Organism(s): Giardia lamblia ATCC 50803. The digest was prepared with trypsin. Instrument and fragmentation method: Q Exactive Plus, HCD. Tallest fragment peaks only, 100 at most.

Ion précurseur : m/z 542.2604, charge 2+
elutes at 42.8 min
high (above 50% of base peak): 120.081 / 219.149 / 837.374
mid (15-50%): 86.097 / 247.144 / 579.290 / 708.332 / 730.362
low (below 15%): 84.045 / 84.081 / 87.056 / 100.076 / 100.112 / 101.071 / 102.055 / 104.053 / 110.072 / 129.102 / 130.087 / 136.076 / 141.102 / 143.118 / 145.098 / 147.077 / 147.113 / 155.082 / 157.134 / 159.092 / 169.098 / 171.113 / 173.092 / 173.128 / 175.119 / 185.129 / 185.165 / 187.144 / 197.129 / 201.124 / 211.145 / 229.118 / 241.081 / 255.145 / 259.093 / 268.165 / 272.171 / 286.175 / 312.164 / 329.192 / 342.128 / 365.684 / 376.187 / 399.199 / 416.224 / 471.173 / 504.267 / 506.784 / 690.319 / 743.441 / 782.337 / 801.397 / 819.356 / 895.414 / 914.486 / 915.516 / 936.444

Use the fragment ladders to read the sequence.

The precursor m/z of 542.2604 at charge 2+ translates to a neutral mass of 1082.506 Da.

Reading the y ions from the C-terminus, with water plus a proton (19.018) as the start:
y1 175.119: +156.101 = R
y2 272.171: +97.052 = P
y3 329.192: +57.021 = G
y4 416.224: +87.032 = S
y5 579.290: +163.066 = Y
y6 708.332: +129.042 = E
y7 837.374: +129.042 = E
y8 936.444: +99.070 = V
Beyond the last y ion, up to the whole peptide (MH+): 147.07 = F

The b series is read from the N-terminus and starts from a proton (1.007):
b2 247.144: +246.137 = a gap that could be F + V
b3 376.187: +129.043 = E

Answer: the peptide is FVEEYSGPR, with calculated mass 1082.503 Da.

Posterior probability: 99%
Fragment ions: 175.119 = y1, 272.171 = y2, 329.192 = y3, 416.224 = y4, 579.290 = y5, 708.332 = y6, 837.374 = y7, 936.444 = y8, 247.144 = b2, 376.187 = b3, 255.145 = y2-NH3, 312.164 = y3-NH3, 399.199 = y4-NH3, 690.319 = y6-H2O, 819.356 = y7-H2O, 219.149 = a2, 155.082 = int GP, 201.124 = int VE-CO, 229.118 = int VE, 241.081 = int EE-H2O, 259.093 = int EE, 84.045 = imm(E-H2O), 102.055 = imm(E), 120.081 = imm(F), 136.076 = imm(Y)